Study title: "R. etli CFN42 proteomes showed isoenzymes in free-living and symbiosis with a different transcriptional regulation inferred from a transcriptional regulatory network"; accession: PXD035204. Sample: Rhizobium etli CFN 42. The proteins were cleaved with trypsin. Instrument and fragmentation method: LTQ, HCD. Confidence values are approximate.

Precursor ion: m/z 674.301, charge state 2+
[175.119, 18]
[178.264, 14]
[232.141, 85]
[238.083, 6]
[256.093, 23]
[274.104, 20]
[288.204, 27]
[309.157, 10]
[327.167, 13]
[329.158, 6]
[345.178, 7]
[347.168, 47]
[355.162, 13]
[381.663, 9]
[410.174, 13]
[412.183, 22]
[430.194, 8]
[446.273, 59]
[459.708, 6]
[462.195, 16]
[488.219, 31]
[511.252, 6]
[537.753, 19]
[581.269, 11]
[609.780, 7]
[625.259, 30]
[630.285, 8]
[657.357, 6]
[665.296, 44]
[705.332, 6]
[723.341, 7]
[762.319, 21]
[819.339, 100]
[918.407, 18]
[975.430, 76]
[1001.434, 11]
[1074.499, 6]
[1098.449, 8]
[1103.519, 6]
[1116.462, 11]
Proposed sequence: EGSVGVGHYDN[Deamidated]GR [confident]
Calculated mass: 1346.5851 Da; Share of listed intensity explained: 82%; Precursor neutral mass: 1346.587 Da
Matched peaks:
y(7) 819.339
y(2) 232.141
y(9) 975.430
y(3) 347.168
parent-H2O 2+ 665.296
y(9) 2+ 488.219
y(5) 625.259
b(3)-H2O 256.093
b(5)-H2O 412.183
y(6) 762.319
b(3) 274.104
y(10) 2+ 537.753
y(1) 175.119
y(8) 918.407
y(4) 462.195
b(4)-H2O 355.162
y(7) 2+ 410.174
b(11) 1116.462
y(11) 2+ 581.269
b(10) 1001.434
y(6) 2+ 381.663
b(11)-H2O 1098.449
b(5) 430.194
y(12) 2+ 609.780
b(8) 723.341
b(6)-H2O 511.252
y(10) 1074.499
b(8)-H2O 705.332
y(8) 2+ 459.708
y(3)-H2O 329.158